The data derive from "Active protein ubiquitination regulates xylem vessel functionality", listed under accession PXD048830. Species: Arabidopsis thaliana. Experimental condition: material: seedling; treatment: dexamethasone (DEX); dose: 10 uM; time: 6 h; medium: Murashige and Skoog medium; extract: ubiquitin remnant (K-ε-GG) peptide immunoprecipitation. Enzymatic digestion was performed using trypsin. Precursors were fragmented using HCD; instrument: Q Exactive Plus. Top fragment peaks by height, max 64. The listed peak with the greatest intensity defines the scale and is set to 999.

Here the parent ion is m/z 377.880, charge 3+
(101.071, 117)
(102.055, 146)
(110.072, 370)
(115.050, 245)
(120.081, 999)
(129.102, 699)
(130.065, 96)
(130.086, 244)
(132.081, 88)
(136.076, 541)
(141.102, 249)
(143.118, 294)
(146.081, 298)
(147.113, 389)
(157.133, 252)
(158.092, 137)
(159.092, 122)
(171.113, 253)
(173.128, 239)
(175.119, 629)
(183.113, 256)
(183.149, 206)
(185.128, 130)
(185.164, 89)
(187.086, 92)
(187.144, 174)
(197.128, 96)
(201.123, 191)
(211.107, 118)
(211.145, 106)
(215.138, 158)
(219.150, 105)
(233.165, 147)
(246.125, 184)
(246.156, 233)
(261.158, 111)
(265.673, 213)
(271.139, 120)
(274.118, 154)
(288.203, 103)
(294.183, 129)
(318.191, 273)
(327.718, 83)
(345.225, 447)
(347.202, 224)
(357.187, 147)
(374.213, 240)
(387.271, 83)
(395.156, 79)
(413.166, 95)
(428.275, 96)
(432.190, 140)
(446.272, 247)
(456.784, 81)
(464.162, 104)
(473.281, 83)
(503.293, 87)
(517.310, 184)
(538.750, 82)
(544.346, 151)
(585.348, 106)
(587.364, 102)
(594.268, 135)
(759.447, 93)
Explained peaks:
* 175.119 = y1
* 347.202 = y3
* 446.272 = y4
* 517.310 = y5
* 759.447 = y6
* 274.118 = b2
* 158.092 = y1-NH3
* 246.125 = a2
* 159.092 = W immonium
Ranking:
1) SWVK[+114.0429]AVATR: 98%
Elemental formula: C50H82N16O14
Matched intensity: 15%
Source protein: Sucrose-phosphate synthase 1 (SPS1, Q94BT0)
Species: Arabidopsis thaliana
Order not fixed by the main ion series: S1-W2, A7-T8